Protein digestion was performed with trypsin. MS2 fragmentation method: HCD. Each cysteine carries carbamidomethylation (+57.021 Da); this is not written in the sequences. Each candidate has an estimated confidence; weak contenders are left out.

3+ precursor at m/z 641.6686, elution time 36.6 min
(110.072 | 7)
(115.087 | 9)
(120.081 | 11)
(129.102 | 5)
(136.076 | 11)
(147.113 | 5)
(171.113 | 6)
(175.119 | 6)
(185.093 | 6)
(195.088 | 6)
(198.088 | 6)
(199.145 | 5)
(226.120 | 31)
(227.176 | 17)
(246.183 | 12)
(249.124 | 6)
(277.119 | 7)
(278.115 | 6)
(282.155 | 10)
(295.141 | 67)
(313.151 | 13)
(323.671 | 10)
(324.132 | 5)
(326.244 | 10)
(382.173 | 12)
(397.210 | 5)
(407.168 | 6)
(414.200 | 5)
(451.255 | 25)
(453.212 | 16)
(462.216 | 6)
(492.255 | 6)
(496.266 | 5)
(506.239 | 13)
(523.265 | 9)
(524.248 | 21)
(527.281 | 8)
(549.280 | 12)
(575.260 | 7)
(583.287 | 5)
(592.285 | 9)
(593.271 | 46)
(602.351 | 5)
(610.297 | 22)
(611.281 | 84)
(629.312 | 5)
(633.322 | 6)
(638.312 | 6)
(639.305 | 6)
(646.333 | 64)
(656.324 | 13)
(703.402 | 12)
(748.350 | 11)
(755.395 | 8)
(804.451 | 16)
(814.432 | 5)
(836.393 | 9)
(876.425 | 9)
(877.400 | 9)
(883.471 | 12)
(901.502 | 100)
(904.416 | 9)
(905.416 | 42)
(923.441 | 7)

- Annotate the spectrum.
    147.113 y1 +K
  246.183 y2 +V
  602.351 y5 +NLE
  703.402 y6 +T
  804.451 y7 +T
  901.502 y8 +P
  451.255 y8++
  195.088 b2 +HG
  324.132 b3 +Q(deam)
  524.248 b5 +TV
  611.281 b6 +S
  836.393 b8 +PQ
  462.216 b9++ +S
  129.102 y1-H2O
  407.168 b4-H2O
  506.239 b5-H2O
  593.271 b6-H2O
  905.416 b9-H2O
  453.212 b9-H2O++
  583.287 a6
  185.093 internal-SP
  226.120 internal-PQ
  295.141 internal-SPQ-H2O
  313.151 internal-SPQ
  414.200 internal-PTTN
  527.281 internal-PTTNL
  656.324 internal-PTTNLE
  110.072 H immonium

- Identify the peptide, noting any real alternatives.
  HGQ(deam)TVSPQSVPTTNLEVK
Estimated probability: 99%

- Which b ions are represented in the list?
  b2, b3, b5, b6, b8 and b9.

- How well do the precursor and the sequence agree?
  Error in ppm: +4.9 (calculated m/z 641.6654).

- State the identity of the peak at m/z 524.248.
  m/z 524.248: b5, the first 5 residues (HGQTV), charge 1+.

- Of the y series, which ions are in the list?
  y1, y2, y5, y6, y7 and y8.